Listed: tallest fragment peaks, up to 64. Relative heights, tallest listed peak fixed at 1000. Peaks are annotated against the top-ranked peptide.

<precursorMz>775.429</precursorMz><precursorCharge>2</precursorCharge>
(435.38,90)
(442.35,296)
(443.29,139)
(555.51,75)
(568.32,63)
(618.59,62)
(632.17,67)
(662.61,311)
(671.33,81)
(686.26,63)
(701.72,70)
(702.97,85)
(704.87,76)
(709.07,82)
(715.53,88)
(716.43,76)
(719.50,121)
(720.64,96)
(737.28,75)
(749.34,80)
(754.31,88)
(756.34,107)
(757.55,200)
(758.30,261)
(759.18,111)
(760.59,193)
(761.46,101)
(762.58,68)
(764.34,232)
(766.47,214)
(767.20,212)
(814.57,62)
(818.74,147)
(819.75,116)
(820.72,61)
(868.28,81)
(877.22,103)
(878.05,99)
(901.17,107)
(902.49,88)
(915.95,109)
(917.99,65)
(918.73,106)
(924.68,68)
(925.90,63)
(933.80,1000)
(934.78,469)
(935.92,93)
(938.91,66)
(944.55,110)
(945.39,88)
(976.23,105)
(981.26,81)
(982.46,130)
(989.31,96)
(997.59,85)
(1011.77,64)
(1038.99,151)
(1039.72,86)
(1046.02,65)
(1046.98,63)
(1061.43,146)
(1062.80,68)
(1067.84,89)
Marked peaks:
- y3, 435.38
- y6, 719.50
- precursor-H2O++, 766.47
Peptide candidates:
#1 AASFGANLVNGLFLR (fairly high)
PTMs: none | Elemental formula: C71H112N20O19 | Backbone bonds with an ion: 2 of 14

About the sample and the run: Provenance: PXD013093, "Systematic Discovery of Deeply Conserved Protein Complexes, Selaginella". Taxon: Selaginella moellendorffii. The sample: run type: fraction series; material: green tissue; extract: native protein extract, size exclusion chromatography; fraction: SEC fraction 06. Peptides were produced with trypsin as the protease. Instrument: Orbitrap Fusion Lumos. Fragments were measured at unit resolution, so match them within 0.5 m/z.